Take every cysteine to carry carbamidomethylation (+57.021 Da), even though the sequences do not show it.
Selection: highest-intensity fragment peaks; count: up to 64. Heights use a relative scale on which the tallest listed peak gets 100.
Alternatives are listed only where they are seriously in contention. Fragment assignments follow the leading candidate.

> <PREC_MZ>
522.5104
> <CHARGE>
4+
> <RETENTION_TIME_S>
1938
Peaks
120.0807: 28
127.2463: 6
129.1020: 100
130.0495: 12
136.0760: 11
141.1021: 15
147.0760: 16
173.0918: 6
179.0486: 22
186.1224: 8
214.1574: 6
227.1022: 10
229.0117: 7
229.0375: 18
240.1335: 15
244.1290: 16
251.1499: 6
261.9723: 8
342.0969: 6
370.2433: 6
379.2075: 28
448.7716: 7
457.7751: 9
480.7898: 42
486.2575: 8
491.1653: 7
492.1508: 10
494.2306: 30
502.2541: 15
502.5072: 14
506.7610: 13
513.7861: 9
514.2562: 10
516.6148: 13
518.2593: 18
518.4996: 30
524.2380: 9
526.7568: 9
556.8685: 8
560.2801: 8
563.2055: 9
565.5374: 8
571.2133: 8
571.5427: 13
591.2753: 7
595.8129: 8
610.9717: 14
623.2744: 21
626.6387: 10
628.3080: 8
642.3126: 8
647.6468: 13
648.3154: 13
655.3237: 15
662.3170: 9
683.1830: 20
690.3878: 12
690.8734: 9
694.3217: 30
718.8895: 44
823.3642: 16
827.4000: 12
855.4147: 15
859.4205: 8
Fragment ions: y3 at 379.2075; y4 at 494.2306; y5 at 623.2744; y6 at 694.3217; y7 at 823.3642; y9 2+ at 526.7568; y10 2+ at 591.2753; y11 2+ at 655.3237; y16 3+ at 610.9717; b3 at 370.2433; b9 2+ at 518.2593; b2-NH3 at 240.1335; b2-H2O 2+ at 120.0807; b10-NH3 2+ at 560.2801
Candidate: KQIM[Oxidation]GGFKETKEAEDGFR
Confidence: confident, 99%
Competing matches: none
Mods: oxidation on M4 | Chemical formula: C90H143N25O30S | Calculated monoisotopic mass: 2086.0153 Da | Bond coverage: 10 of 17 | Protein match: Protein kinase C and casein kinase substrate in neurons protein 1 (PACSIN1, Q9BY11) | Precursor neutral mass: 2086.012 Da | Order taken from the database: K1-Q2, M4-F7, T10-K11, G16-R18

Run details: Species sampled: Homo sapiens. Sample conditions: material: frontal cortex; clinical group: Alzheimer's disease. The protease here was Lys-N. Note that the data were acquired on Orbitrap Eclipse with HCD fragmentation.